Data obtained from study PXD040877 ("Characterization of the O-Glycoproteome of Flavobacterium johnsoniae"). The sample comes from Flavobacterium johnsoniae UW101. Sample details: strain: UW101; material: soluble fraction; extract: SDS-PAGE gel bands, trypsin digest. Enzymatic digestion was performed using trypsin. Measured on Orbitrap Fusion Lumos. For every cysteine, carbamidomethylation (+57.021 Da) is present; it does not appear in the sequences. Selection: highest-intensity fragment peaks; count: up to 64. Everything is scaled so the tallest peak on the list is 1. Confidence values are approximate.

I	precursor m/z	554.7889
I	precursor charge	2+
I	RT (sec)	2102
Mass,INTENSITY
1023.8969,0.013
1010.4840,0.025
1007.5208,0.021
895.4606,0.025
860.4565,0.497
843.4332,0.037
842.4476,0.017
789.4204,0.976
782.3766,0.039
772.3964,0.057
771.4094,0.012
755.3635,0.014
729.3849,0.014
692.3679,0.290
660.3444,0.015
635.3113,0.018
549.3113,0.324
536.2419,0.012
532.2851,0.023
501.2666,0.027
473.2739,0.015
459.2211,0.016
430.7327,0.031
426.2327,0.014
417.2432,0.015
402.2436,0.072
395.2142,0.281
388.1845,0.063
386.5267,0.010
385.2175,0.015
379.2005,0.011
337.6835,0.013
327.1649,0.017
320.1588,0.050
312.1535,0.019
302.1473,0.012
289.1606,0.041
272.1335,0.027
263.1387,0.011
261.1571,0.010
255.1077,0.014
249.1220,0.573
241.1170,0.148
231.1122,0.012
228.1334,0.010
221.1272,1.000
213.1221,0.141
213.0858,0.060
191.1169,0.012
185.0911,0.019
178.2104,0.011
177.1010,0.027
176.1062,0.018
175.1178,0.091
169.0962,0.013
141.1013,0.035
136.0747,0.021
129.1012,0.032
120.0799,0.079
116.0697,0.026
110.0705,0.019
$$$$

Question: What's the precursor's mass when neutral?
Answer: First m/z − 1.00728, then × 2: 1107.563 Da.

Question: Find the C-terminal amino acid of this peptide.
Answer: Arginine, R.

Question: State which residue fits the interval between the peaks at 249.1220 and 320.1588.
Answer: The spacing comes out at 71.0368. That corresponds to alanine (A), residue mass 71.0371.

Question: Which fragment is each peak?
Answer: imm(F) at 120.0799; AP-CO internal at 141.1013; AP internal at 169.0962; y1 at 175.1178; PE(+14.02)-CO internal at 213.1221; a2 at 221.1272; LN internal at 228.1334; b2-H2O at 231.1122; PE(+14.02) internal at 241.1170; b2 at 249.1220; FL internal at 261.1571; y2-NH3 at 272.1335; y2 at 289.1606; b3-H2O at 302.1473; APE(+14.02) internal at 312.1535; b3 at 320.1588; y5-H2O²⁺ at 337.6835; y3-NH3 at 385.2175; PE(+14.02)F internal at 388.1845; y6²⁺ at 395.2142; y3 at 402.2436; y7²⁺ at 430.7327; FAPE(+14.02) internal at 459.2211; PE(+14.02)FL internal at 501.2666; y4-NH3 at 532.2851; y4 at 549.3113; y5 at 692.3679; y6-H2O at 771.4094; y6-NH3 at 772.3964; y6 at 789.4204; y7-H2O at 842.4476; y7-NH3 at 843.4332; y7 at 860.4565; y8 at 1007.5208

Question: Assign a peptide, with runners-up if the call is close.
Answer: TFAPE(+14.02)FLNR
Probability: 0.90